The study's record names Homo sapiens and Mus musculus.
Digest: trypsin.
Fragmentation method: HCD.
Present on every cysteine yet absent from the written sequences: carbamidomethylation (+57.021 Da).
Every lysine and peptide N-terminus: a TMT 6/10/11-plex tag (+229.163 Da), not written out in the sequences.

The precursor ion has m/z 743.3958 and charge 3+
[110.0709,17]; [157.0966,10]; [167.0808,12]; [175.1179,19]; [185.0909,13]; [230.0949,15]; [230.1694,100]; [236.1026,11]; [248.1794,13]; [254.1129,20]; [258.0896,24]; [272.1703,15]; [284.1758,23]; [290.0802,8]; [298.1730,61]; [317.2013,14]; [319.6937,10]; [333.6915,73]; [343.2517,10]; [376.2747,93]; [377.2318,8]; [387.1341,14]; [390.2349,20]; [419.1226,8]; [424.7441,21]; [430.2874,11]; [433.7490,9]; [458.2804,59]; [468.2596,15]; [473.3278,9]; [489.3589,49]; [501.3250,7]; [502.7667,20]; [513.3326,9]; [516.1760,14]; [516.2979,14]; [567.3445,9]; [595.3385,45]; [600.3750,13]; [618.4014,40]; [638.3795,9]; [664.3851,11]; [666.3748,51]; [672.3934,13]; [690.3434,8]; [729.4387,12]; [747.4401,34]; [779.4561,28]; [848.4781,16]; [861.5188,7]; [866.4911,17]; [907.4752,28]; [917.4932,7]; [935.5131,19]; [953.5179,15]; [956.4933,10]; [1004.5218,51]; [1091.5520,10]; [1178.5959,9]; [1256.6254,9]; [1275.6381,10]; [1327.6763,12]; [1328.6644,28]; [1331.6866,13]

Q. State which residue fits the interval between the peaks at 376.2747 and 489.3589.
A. The gap equals 113.0842 and corresponds to leucine or isoleucine (L/I), which has a residue mass of 113.0841.

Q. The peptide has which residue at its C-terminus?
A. K = lysine.

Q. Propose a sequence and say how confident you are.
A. LDHALSSPSSPCEEIK
Posterior probability: 0.99

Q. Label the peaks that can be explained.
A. imm. H (110.0709), SP-28 internal (157.0966), SP-18 internal (167.0808), SP internal (185.0909), PC-28 internal (230.0949), tag ion (230.1694), PC internal (258.0896), CE internal (290.0802), b3^2 (298.1730), b4^2 (333.6915), b1 (343.2517), y1 (376.2747), PCE internal (387.1341), b5^2 (390.2349), CEE internal (419.1226), b6-18^2 (424.7441), a2 (430.2874), b6^2 (433.7490), b2 (458.2804), b7-18^2 (468.2596), y2 (489.3589), y6^2 (502.7667), PCEE internal (516.1760), a3 (567.3445), b3 (595.3385), y3 (618.4014), a4 (638.3795), b4 (666.3748), y4-18 (729.4387), y4 (747.4401), b5 (779.4561), b6-18 (848.4781), b6 (866.4911), y5 (907.4752), b7-18 (935.5131), b7 (953.5179), y6 (1004.5218), y7 (1091.5520), y8 (1178.5959), y9 (1275.6381)

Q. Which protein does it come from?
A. Phytanoyl-CoA hydroxylase-interacting protein-like (Phyhipl, Q8BGT8, Mus musculus), residues 6 to 21.

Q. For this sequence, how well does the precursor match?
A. Error +4.3 ppm vs. calculated m/z 743.3926.

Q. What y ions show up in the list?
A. y1, y2, y3, y4, y5, y6, y7, y8 and y9.